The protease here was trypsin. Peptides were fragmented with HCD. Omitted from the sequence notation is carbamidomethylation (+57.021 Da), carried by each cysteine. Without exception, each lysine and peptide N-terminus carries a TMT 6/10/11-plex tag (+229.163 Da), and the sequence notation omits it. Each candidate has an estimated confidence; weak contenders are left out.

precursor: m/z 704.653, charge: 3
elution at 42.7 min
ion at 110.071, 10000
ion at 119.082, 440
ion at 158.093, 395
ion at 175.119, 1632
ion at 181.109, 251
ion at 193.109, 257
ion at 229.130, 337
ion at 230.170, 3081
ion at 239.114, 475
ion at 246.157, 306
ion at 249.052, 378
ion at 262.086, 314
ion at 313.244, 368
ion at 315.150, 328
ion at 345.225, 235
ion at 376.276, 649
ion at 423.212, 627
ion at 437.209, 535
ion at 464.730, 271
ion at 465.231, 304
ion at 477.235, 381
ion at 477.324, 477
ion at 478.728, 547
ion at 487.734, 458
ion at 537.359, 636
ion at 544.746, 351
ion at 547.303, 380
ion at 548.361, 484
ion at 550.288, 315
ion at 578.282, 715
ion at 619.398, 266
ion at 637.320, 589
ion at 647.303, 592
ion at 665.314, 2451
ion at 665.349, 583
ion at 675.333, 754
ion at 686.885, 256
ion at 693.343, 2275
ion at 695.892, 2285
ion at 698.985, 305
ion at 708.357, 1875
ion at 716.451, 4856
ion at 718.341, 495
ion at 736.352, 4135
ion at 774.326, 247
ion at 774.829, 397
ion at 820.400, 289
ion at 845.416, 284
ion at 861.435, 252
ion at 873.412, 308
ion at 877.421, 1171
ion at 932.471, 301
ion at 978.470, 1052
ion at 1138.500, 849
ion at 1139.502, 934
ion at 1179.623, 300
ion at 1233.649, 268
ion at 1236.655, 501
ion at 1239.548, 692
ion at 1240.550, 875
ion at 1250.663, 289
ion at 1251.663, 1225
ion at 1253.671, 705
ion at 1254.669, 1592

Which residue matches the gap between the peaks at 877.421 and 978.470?
The gap is 101.049, which matches threonine (T), residue mass 101.048.

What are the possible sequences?
SCTSAHTCTGDGTAMVAR, 0.99

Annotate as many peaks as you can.
175.119	y1
246.157	y2
345.225	y3
547.303	y5
820.400	y8
877.421	y9
978.470	y10
1138.500	y11
1239.548	y12
477.235	b2
578.282	b3
665.314	b4
736.352	b5
873.412	b6
437.209	b6²⁺
487.734	b7²⁺
158.093	y1-NH3
229.130	y2-NH3
647.303	b4-H2O
718.341	b5-H2O
478.728	b7-H2O²⁺
774.326	b13-H2O²⁺
550.288	a3
637.320	a4
708.357	a5
845.416	a6
698.985	parent-NH3³⁺
239.114	internal HT
262.086	internal CT
110.071	immonium H
230.170	intact tag
774.829	b13-H2O²⁺ isotope
1139.502	y11 isotope
1240.550	y12 isotope

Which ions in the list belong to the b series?
b2, b3, b4, b5, b6 and b7.

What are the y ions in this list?
y1, y2, y3, y5, y8, y9, y10, y11 and y12.